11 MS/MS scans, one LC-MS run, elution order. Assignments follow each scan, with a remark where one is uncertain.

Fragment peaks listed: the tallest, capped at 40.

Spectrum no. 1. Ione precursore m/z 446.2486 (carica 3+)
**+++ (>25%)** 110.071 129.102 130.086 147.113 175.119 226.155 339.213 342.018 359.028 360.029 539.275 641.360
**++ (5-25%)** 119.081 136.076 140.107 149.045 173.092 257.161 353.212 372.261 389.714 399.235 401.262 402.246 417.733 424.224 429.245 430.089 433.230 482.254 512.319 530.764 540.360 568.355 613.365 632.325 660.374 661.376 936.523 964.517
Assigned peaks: {"y1": 147.113, "y5": 632.325, "b4": 568.355, "b5++": 353.212, "b6++": 417.733, "b7++": 482.254, "b8++": 539.275, "y1-H2O": 129.102, "y1-NH3": 130.086, "b8-NH3++": 530.764, "a4": 540.360, "imm. H": 110.071}
Possible identities:
#1 RLNK(prop)HEENLK [likely, 80%]

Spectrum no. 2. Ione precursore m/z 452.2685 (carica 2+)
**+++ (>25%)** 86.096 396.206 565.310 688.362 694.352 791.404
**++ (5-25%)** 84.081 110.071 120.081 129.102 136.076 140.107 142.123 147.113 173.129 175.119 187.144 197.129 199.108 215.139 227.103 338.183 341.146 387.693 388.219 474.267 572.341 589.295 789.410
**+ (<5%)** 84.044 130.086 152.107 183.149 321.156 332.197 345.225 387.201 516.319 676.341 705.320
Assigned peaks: {"y1": 147.113, "y4": 388.219, "y5": 572.341, "b2": 332.197, "b3": 516.319, "y1-H2O": 129.102, "y1-NH3": 130.086, "imm. K-NH3": 84.081, "imm. F": 120.081}
Possible identities:
#1 FK(prop)K(prop)PGSK [possible, 40%]

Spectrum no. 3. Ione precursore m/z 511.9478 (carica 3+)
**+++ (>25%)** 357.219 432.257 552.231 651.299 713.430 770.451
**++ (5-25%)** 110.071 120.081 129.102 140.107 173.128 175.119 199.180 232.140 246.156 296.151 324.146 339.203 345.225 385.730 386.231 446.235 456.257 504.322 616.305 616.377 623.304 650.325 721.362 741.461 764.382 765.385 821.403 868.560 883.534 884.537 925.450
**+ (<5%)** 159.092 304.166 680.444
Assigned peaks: {"y1": 175.119, "y2": 246.156, "y3": 345.225, "y4": 432.257, "y5": 616.377, "y6": 713.430, "y6++": 357.219, "y7": 770.451, "y7++": 385.730, "y8": 883.534, "b2": 324.146, "b5": 552.231, "b6": 651.299, "b7": 764.382, "b8": 821.403, "a2": 296.151, "a6": 623.304, "internal GPK(prop)": 339.203, "imm. H": 110.071, "imm. W": 159.092, "y8 iso1": 884.537}
Possible identities:
#1 HWGGNVLGPK(prop)SVAR [probable, 90%]
Formula: C69H108N22O18
Precursor error: +0.2 ppm
Backbone bonds with an ion: 10 of 13
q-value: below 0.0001
Residues the ladder does not order: H1-W2, G3-N5

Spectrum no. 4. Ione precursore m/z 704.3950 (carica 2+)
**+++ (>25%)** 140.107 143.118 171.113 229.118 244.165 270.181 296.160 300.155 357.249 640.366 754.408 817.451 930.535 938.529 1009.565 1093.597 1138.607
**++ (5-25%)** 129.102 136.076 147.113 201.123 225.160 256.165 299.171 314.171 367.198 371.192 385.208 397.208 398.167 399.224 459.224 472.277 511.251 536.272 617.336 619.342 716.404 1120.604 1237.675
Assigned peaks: {"y1": 147.113, "y2": 244.165, "y3": 357.249, "y4": 472.277, "y6": 640.366, "y7": 754.408, "y8": 938.529, "y9": 1009.565, "y10": 1138.607, "y11": 1237.675, "y11++": 619.342, "b2": 171.113, "b3": 270.181, "b4": 399.224, "y1-H2O": 129.102, "y10-H2O": 1120.604, "a2": 143.118, "internal VE-CO": 201.123, "internal VE": 229.118, "internal AK(prop)": 256.165, "internal K(prop)N": 299.171, "internal AVE": 300.155, "internal EAK(prop)-H2O": 367.198, "internal AVEA": 371.192, "internal EAK(prop)": 385.208, "internal PADL": 397.208, "internal NPAD": 398.167}
Possible identities:
#1 VAVEAK(prop)NPADLPK [probable, 90%]
Formula: C63H106N16O20
Precursor error: -1.1 ppm
Backbone bonds with an ion: 10 of 12
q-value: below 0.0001
Residues the ladder does not order: V1-A2, P8-A9

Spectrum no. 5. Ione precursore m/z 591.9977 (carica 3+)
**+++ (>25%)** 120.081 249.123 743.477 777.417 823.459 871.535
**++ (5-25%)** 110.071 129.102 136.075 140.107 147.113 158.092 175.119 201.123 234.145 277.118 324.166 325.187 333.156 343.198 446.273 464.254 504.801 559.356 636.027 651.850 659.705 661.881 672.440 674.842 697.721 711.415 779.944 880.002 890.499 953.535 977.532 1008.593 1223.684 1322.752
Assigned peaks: {"y1": 147.113, "y2": 234.145, "y4": 464.254, "y6": 777.417, "y7": 890.499, "y8": 977.532, "b3": 343.198, "y1-H2O": 129.102, "b3-H2O": 325.187}
Possible identities:
#1 GTK(prop)VVGAQSLK(prop)EMVSK [possible, 40%]

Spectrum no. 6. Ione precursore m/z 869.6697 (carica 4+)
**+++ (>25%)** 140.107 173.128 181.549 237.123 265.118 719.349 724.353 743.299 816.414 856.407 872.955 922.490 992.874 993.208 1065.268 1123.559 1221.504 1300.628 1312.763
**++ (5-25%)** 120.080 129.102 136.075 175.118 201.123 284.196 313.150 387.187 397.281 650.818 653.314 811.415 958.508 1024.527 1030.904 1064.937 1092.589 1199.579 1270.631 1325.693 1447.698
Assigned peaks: {"y1": 175.118, "y6": 719.349, "y7": 856.407, "y10": 1199.579, "y11": 1300.628, "y11++": 650.818, "y12": 1447.698, "y12++": 724.353, "y13++": 816.414, "y14++": 872.955, "y15++": 922.490, "b2": 265.118, "b10": 1221.504, "a2": 237.123, "internal VT-CO": 173.128, "internal VT": 201.123, "internal AVL": 284.196, "internal VLK(prop)": 397.281, "internal PHTYED": 743.299, "imm. F": 120.080, "imm. Y": 136.075}
Possible identities:
#1 TYVDPHTYEDPNQAVLK(prop)FTTEIHPSC(cam)VTR selected as M+1 [unlikely, 30%]
#2 TYVDPHTYEDPN(deam)QAVLK(prop)FTTEIHPSC(cam)VTR [unlikely, 5%]
Either deamidation, or the instrument picked a heavier isotope.

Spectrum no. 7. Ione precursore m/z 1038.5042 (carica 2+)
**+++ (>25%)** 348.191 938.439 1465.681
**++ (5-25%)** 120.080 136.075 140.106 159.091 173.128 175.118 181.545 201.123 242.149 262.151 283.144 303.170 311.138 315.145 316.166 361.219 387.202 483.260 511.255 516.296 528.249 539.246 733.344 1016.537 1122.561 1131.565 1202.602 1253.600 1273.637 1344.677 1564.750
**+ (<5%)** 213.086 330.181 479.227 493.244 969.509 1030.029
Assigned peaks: {"y1": 175.118, "y2": 262.151, "y3": 361.219, "y8": 938.439, "y9": 1122.561, "y10": 1253.600, "y12": 1465.681, "y12++": 733.344, "y13": 1564.750, "b2": 201.123, "b3": 348.191, "b4": 511.255, "b3-H2O": 330.181, "b4-H2O": 493.244, "a2": 173.128, "a4": 483.260, "internal PD": 213.086, "internal FY-CO": 283.144, "internal FY": 311.138, "internal MK(prop)": 316.166, "internal PDMK(prop)": 528.249, "imm. F": 120.080, "imm. Y": 136.075}
Possible identities:
#1 SIFYVPDMK(prop)PSMFDVSR selected as M+1 [probable, 90%]
Formula: C95H143N21O27S2
Backbone bonds with an ion: 10 of 16
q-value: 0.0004
Residues the ladder does not order: S1-I2, P6-D7, P10-D14

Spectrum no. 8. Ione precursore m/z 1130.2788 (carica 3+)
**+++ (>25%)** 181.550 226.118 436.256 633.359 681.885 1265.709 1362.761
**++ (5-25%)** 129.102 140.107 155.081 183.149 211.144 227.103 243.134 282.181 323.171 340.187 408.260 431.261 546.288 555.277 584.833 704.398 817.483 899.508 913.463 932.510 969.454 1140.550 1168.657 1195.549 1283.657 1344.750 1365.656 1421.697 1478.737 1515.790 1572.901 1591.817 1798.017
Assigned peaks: {"y4": 431.261, "y10": 1168.657, "y10++": 584.833, "y11": 1265.709, "y11++": 633.359, "y12": 1362.761, "y12++": 681.885, "y14": 1572.901, "y17": 1798.017, "y17++": 899.508, "b10": 913.463, "b14": 1365.656, "b15": 1478.737, "b16": 1591.817, "y1-H2O": 129.102, "y12-H2O": 1344.750, "internal PG": 155.081, "internal IP-CO": 183.149, "internal IP": 211.144, "internal PGA": 226.118, "internal PE": 227.103, "internal EL": 243.134, "internal PLA": 282.181, "internal PGAP": 323.171, "internal PEL": 340.187, "internal PGAPL": 436.256, "internal PLATGD": 555.277}
Possible identities:
#1 GIPLATGDTSPEPELLPGAPLPPPK(cam)EVINGNIK [unlikely, 35%]

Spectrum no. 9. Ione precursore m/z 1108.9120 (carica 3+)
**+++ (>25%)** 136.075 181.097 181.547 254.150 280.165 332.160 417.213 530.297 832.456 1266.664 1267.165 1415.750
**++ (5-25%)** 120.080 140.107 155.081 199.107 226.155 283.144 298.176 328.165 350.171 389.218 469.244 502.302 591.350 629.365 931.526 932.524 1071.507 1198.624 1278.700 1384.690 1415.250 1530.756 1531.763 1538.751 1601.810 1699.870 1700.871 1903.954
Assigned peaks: {"y5": 591.350, "y8": 832.456, "y9": 931.526, "y14": 1530.756, "b3": 350.171, "b3-H2O": 332.160, "b28-NH3++": 1531.763, "internal VPG": 254.150, "internal PTV-H2O": 280.165, "internal PTV": 298.176, "internal PGVY": 417.213, "internal PGVYI": 530.297, "internal PGVYIV": 629.365, "imm. F": 120.080, "imm. Y": 136.075, "y9 iso1": 932.524}
Possible identities:
#1 VSYFPTVPGVYIVSTK(prop)FADEHVPGSPFTVK [unlikely, 30%]

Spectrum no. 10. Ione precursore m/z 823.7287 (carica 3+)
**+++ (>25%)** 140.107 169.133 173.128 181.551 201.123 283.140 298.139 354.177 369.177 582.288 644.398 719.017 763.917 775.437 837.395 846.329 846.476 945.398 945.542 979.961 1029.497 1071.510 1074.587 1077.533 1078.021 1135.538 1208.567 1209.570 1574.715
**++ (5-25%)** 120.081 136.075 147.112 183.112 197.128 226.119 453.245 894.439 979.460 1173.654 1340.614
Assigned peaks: {"y8": 1071.510, "y9": 1208.567, "y16++": 979.460, "b2": 201.123, "b2-H2O": 183.112, "b3-H2O": 298.139, "a2": 173.128, "internal DPVG": 369.177, "imm. F": 120.081, "imm. Y": 136.075, "y9 iso1": 1209.570}
Possible identities:
#1 VTDPVGDIVSFMHSFEEK(prop)YGR [unlikely, 35%]

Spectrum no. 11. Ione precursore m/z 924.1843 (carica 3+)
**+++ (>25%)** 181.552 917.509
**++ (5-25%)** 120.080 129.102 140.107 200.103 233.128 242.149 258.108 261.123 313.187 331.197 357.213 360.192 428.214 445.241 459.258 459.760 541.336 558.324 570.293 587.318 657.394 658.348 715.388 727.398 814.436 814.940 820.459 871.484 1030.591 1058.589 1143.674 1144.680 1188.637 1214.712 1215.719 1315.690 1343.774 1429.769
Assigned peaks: {"y3": 331.197, "y4": 445.241, "y5": 558.324, "y6": 657.394, "y7": 820.459, "y8": 917.509, "y8++": 459.258, "y9": 1030.591, "y10": 1143.674, "y11": 1214.712, "b3": 357.213, "b5": 541.336, "b7": 727.398, "b9": 1058.589, "b11": 1315.690, "b11++": 658.348, "b14++": 814.436, "y1-H2O": 129.102, "y3-H2O": 313.187, "y4-NH3": 428.214, "internal QA": 200.103, "internal PY-CO": 233.128, "internal QL": 242.149, "internal EQ": 258.108, "internal PY": 261.123, "internal PYV": 360.192, "internal PYVLN": 587.318, "imm. F": 120.080, "y8++ iso1": 459.760, "b14++ iso1": 814.940, "y10 iso1": 1144.680, "y11 iso1": 1215.719}
Possible identities:
#1 LKDIAGEFK(prop)EQLQALIPYVLNPSK [probable, 90%]
Formula: C129H208N30O37
Precursor error: -0.2 ppm
Backbone bonds with an ion: 14 of 23
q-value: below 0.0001
Residues the ladder does not order: L1-D3, I4-A5, G6-E7, F8-K9, E10-Q11, L12-Q13, P22-K24

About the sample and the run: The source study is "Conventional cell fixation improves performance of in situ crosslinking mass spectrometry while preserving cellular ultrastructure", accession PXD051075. Species in the dataset: Escherichia coli and Homo sapiens. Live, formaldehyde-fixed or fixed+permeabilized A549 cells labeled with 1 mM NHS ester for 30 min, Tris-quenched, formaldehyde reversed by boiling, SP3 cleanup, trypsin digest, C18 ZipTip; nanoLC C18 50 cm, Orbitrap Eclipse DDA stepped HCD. Recorded for this sample: strain: A549; material: cells; treatment: 4% formaldehyde fixation; dose: 1 mM labeling reagent; time: 30 min labeling; medium: Ham's F-12K with 10% FBS. The digestion used trypsin. How were the spectra acquired? On Orbitrap Eclipse, using HCD.